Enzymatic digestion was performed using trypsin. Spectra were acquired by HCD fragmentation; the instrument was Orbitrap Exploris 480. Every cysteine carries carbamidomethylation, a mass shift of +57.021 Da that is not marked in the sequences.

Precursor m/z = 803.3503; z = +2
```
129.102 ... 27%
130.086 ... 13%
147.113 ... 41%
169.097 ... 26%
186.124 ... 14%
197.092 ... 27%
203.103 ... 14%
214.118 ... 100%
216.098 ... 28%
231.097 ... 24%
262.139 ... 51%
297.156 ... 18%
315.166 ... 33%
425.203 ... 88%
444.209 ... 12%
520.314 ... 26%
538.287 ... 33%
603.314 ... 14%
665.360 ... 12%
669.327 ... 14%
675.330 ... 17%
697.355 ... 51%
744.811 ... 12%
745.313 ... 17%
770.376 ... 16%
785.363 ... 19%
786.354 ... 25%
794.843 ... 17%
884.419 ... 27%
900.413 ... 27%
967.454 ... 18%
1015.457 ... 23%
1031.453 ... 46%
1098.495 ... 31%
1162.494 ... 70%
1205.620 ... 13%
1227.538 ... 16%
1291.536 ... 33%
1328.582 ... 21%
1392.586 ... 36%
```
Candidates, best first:
- VNTEMM(+15.99)NTMIYDK [70%]
- VNTEM(+15.99)MNTMIYDK [30%]
Marked peaks under the best match: 147.113 y1 | 262.139 y2 | 425.203 y3 | 538.287 y4 | 669.327 y5 | 770.376 y6 | 884.419 y7 | 1031.453 y8 | 1162.494 y9 | 1291.536 y10 | 1392.586 y11 | 214.118 b2 | 315.166 b3 | 444.209 b4 | 129.102 y1-18 | 130.086 y1-17 | 967.454 y8-64 | 1098.495 y9-64 | 1227.538 y10-64 | 1328.582 y11-64 | 744.811 y12-18(2+) | 197.092 b2-17 | 297.156 b3-18 | 186.124 a2 | 794.843 prec-17(2+) | 203.103 int. TE-28 | 216.098 int. NT | 231.097 int. TE | 745.313 y12-18(2+) 13C